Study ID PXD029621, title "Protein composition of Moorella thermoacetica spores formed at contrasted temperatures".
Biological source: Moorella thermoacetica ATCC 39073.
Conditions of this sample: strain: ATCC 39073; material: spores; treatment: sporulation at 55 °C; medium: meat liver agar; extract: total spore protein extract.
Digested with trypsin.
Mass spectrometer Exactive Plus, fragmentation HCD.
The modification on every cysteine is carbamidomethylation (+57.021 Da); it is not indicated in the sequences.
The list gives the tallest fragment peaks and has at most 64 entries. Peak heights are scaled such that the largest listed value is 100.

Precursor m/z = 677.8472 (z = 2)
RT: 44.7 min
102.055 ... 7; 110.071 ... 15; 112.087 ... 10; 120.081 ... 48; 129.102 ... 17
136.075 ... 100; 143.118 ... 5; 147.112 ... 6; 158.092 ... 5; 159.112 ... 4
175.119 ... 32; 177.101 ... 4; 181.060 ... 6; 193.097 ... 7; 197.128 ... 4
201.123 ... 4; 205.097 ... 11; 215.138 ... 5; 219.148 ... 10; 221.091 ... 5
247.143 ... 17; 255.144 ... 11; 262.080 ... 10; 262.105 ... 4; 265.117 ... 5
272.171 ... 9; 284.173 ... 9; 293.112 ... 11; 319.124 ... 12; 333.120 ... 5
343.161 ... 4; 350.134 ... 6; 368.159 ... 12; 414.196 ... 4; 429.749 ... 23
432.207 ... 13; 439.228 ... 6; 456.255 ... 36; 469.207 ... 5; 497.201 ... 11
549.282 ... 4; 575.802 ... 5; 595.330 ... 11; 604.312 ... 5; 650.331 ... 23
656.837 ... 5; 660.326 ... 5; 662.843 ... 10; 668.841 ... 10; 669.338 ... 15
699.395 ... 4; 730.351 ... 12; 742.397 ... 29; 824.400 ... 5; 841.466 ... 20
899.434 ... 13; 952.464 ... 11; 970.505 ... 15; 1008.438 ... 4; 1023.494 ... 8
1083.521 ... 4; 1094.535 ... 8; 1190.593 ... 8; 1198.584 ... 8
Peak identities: {"immonium E": 102.055, "immonium R-NH3": 112.087, "immonium F": 120.081, "immonium Y": 136.075, "y1-NH3": 158.092, "y1": 175.119, "a2": 177.101, "int GY-CO": 193.097, "b2": 205.097, "int VF-CO": 219.148, "int GY": 221.091, "int VF": 247.143, "y2-NH3": 255.144, "int YE-CO": 265.117, "y2": 272.171, "int YE": 293.112, "int GYE": 350.134, "b3": 368.159, "y7^2+": 429.749, "y4-NH3": 439.228, "y4": 456.255, "a4": 469.207, "b4": 497.201, "y9^2+": 575.802, "y5-NH3": 595.330, "y10^2+": 604.312, "precursor-H2O^2+": 668.841, "precursor-NH3^2+": 669.338, "y6-NH3": 742.397, "y7-NH3": 841.466, "b7": 899.434, "y8-NH3": 970.505, "b9": 1083.521, "y10-NH3": 1190.593}
Putative peptide: FGYEVFRPSPR
Confidence: 0.99
Modifications: none | Molecular formula: C64H91N17O16 | Monoisotopic mass: 1353.6830 Da | Organism: Moorella thermoacetica | Precursor neutral mass: 1353.680 Da | Order not shown by the fragments: V5-R7, P8-S9